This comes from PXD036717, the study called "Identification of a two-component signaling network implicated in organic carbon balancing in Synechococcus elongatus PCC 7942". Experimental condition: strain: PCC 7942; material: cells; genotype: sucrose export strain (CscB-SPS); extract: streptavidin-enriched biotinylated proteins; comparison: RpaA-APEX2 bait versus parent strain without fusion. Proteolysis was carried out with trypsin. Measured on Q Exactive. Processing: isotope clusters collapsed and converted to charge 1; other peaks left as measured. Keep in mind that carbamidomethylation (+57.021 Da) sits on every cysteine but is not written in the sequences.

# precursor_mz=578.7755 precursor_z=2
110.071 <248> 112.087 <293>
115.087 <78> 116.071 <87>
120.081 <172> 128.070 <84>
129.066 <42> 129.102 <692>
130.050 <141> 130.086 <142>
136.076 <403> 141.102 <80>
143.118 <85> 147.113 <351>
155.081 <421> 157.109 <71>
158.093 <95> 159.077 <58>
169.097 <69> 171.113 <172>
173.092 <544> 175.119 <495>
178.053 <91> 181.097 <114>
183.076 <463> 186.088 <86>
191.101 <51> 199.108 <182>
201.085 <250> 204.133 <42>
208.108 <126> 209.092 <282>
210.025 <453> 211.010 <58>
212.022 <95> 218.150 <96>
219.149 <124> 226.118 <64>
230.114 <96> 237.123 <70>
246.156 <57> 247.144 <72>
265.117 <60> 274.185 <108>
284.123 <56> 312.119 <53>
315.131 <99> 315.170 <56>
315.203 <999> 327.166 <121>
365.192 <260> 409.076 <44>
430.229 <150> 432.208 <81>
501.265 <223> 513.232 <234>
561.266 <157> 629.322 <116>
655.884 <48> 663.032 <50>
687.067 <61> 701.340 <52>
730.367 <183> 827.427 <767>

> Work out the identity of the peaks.
147.113 (y1); 218.150 (y2); 315.203 (y3); 430.229 (y4); 501.265 (y5); 629.322 (y6); 315.170 (y6^2); 730.367 (y7); 827.427 (y8); 201.085 (b2); 129.102 (y1-H2O); 130.086 (y1-NH3); 183.076 (b2-H2O); 312.119 (b3-H2O); 173.092 (a2); 284.123 (int ADP); 315.131 (int QAD); 327.166 (int PTQ); 513.232 (int PTQAD)

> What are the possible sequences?
#1 EAEPTQADPAK (prob. 0.99)

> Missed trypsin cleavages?
No missed cleavages.

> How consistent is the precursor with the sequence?
A theoretical m/z of 578.7777 puts the error at -3.7 ppm.

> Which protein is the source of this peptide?
Haloalkane dehalogenase (Synpcc7942_0901, Q31PT8), residues 33 to 43 (other genes whose proteins hold it: 1).